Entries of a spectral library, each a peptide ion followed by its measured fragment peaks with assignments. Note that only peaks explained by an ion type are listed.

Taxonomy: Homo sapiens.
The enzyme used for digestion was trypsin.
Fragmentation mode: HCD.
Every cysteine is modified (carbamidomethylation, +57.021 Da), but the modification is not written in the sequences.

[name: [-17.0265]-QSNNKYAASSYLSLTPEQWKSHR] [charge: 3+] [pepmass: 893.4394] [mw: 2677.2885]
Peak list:
- 136.075[31] <imm. Y>
- 171.075[2] <a2>
- 173.128[4] <internal LS-CO>
- 175.119[12] <y1>
- 199.108[3] <internal TP>
- 201.123[6] <internal LS>
- 215.139[2] <internal LT>
- 227.103[4] <internal PE>
- 243.144[2] <internal NK>
- 295.104[2] <b3-H2O>
- 302.171[5] <internal SLT>
- 312.178[5] <y2>
- 313.114[3] <b3>
- 346.176[5] <internal SYL-H2O>
- 355.161[7] <internal PEQ>
- 364.186[2] <internal SYL>
- 399.162[2] <a4>
- 399.209[14] <y3>
- 410.131[3] <b4-NH3>
- 412.219[2] <y6-H2O++>
- 421.224[2] <y6++>
- 427.157[7] <b4>
- 430.698[5] <b8++>
- 465.208[2] <b9-H2O++>
- 485.746[2] <y7++>
- 508.725[6] <b10-H2O++>
- 525.762[2] <y8-NH3++>
- 527.305[7] <y4>
- 534.273[24] <y8++>
- 538.224[9] <b5-NH3>
- 555.253[4] <b5>
- 584.797[7] <y9++>
- 585.298[7] <y9++ iso1>
- 590.256[3] <b11-H2O++>
- 684.855[4] <y11++>
- 690.319[2] <b13-H2O++>
- 699.322[3] <b13++>
- 700.301[4] <b6-H2O>
- 701.284[4] <b6-NH3>
- 713.384[10] <y5>
- 718.316[12] <b6>
- 789.353[10] <b7>
- 841.442[12] <y6>
- 843.364[3] <b8-NH3>
- 860.387[8] <b8>
- 929.410[5] <b9-H2O>
- 930.395[2] <b9-NH3>
- 947.423[4] <b9>
- 970.487[6] <y7>
- 980.999[3] <y17++>
- 1016.442[10] <b10-H2O>
- 1034.453[9] <b10>
- 1049.525[3] <y8-H2O>
- 1050.513[7] <y8-NH3>
- 1062.531[3] <y18++>
- 1067.537[100] <y8>
- 1150.580[2] <y9-H2O>
- 1151.566[3] <y9-NH3>
- 1168.586[32] <y9>
- 1179.502[5] <b11-H2O>
- 1197.514[8] <b11>
- 1281.669[13] <y10>
- 1293.578[2] <b12-NH3>
- 1310.602[2] <b12>
- 1350.685[2] <y11-H2O>
- 1368.701[25] <y11>
- 1379.619[7] <b13-H2O>
- 1397.632[3] <b13>
- 1481.783[5] <y12>
$$$$
Probability: 99%